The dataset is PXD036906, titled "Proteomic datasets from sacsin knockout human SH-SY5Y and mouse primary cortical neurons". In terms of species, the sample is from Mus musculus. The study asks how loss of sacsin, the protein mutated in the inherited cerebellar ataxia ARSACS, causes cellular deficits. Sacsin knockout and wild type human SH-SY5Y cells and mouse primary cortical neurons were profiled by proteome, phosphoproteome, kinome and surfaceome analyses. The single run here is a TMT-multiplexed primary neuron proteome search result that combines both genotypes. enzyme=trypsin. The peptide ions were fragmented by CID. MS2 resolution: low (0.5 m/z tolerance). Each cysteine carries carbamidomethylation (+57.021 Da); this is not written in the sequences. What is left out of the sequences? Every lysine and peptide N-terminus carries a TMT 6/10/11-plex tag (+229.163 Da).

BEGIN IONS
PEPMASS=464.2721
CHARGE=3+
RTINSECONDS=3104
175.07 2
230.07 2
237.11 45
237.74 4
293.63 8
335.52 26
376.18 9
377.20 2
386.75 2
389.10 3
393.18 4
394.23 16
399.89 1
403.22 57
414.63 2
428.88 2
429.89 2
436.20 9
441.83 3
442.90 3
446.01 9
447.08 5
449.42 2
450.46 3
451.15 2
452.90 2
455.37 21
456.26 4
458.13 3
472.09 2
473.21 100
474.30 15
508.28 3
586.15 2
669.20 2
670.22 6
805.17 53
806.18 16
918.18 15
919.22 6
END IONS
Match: EMESVIPK
Est. probability: 0.95
Chemical formula: C56[13C]8H109N11[15N]2O18S | Error: +0.1 ppm | Explained intensity: 77% | Bonds covered: 3 of 7 | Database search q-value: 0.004 | Protein's organism: Mus musculus | Precursor neutral mass: 1389.794 Da | Order not shown by the fragments: E1-V5
Fragment matches:
376.18 → y(1)
473.21 → y(2)
237.11 → y(2)++
293.63 → y(3)++
805.17 → b(5)
403.22 → b(5)++
918.18 → b(6)
455.37 → y(2)-H2O
394.23 → b(5)-H2O++
377.20 → y(1) isotope
474.30 → y(2) isotope
806.18 → b(5) isotope
919.22 → b(6) isotope